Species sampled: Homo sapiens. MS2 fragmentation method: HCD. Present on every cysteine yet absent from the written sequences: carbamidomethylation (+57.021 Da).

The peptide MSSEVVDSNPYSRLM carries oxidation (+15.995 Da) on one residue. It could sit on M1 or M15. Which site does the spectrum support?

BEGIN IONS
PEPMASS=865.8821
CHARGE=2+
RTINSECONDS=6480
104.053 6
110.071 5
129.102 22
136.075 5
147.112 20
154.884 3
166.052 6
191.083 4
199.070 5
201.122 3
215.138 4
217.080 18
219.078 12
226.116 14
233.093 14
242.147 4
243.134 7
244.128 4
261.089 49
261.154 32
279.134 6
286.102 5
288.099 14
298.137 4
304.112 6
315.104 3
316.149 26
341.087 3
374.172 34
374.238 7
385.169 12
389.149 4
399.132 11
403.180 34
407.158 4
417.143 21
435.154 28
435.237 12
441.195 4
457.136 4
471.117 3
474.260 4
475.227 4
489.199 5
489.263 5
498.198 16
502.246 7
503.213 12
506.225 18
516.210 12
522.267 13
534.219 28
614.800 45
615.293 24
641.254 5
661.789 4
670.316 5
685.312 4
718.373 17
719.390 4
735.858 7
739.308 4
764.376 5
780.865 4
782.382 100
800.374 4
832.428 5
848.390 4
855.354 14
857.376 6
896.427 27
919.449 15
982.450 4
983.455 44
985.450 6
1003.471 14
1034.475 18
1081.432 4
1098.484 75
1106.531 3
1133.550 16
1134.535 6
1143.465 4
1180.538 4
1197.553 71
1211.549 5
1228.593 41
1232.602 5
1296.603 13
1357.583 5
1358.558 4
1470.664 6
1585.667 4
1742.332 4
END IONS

The observation of y6 at 782.382, y9 at 1098.484 and y10 at 1197.553 is consistent with M15 and inconsistent with M1. MSSEVVDSNPYSRLM(ox), with M15 as the site.

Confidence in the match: 90%
Peak identities:
y1	166.052
y2	279.134
y3	435.237
y4	522.267
y6	782.382
y7	896.427
y8	983.455
y9	1098.484
y10	1197.553
y11	1296.603
y14++	800.374
b2	219.078
b4	435.154
b5	534.219
y2-CH4SO	215.138
y6-H2O	764.376
y7-CH4SO	832.428
y10-CH4SO	1133.550
y10-NH3	1180.538
b3-H2O	288.099
b4-H2O	417.143
b5-H2O	516.210
a2	191.083
a4	407.158
a5	506.225
precursor-NH3++	857.376
int SE-H2O	199.070
int SE	217.080
int SSE-H2O	286.102
int SEV-H2O	298.137
int SSE	304.112
int SEV	316.149
int SSEV	403.180
immonium M	104.053
immonium Y	136.075
Likely also present: MELEPQHYDVDINK, 2+, precursor 865.91. Ions: y1 147.112, b2 261.089, y2 261.154, b3 374.172, y3 374.238, y4 489.263, b4 503.213, b9 1143.465, y10 1228.593